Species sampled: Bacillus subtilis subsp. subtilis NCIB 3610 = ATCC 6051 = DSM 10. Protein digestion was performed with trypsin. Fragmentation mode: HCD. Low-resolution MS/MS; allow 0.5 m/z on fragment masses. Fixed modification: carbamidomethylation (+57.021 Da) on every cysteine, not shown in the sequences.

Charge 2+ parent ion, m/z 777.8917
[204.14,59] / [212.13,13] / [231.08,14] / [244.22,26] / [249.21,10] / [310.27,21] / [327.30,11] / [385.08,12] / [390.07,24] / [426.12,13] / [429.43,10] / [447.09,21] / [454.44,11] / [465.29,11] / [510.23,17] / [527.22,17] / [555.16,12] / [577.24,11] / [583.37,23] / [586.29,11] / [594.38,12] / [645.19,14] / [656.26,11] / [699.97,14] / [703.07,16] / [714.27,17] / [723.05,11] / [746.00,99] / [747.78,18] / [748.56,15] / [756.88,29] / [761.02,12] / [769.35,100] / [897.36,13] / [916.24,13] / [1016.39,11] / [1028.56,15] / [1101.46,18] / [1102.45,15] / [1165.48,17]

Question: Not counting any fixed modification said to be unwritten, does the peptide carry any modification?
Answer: Yes. Mods: oxidation on M6.

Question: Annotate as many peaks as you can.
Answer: {"y2": 204.14, "y3": 390.07, "b5": 583.37, "y4": 447.09, "y10": 1101.46, "b11": 1165.48, "y10 13C": 1102.45, "y13(2+)": 699.97, "y5": 594.38, "y5-NH3": 577.24, "b4": 454.44}

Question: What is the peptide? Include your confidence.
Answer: RLAIEM[Oxidation]GSSFGWGK (0.99)

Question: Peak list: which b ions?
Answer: b4, b5 and b11.

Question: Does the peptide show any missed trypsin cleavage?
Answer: 1 skipped, after R1.